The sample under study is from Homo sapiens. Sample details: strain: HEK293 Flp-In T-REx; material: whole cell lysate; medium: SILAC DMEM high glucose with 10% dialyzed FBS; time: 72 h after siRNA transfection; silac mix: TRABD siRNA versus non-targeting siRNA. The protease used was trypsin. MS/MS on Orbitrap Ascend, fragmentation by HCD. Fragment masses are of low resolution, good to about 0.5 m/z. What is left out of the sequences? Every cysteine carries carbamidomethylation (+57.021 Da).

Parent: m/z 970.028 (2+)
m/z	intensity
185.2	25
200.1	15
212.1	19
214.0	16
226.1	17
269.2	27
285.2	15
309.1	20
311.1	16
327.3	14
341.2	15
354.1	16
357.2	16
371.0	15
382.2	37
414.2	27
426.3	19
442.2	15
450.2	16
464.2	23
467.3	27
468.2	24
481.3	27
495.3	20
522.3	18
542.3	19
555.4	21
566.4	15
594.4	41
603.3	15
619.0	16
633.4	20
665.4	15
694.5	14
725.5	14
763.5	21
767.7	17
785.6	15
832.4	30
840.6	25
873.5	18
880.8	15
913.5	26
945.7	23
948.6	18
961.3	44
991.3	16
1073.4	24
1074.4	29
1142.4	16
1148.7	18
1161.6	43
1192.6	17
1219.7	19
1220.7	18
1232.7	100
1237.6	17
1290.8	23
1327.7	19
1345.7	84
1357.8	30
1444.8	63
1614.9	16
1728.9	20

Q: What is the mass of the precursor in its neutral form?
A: Mass (neutral) 1938.041 Da, computed as (m/z − 1.00728) × 2.

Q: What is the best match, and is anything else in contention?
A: LPNGLVIASLENYSPVSR(+10) (confidence 99%)

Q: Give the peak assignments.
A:
- y1, 185.2
- a4 or y3-17, 354.1
- b4, 382.2
- y4-18, 450.2
- a5, 467.3
- y4, 468.2
- b5, 495.3
- y5, 555.4
- a6, 566.4
- b6, 594.4
- y7, 832.4
- y17(2+), 913.5
- y10, 1161.6
- y11, 1232.7
- y12-18, 1327.7
- y12, 1345.7
- y13, 1444.8
- y15, 1614.9
- y16, 1728.9

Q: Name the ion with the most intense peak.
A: Ion: y11. m/z: 1232.7. Corresponds to the last 11 residues (ASLENYSPVSR), charge 1+.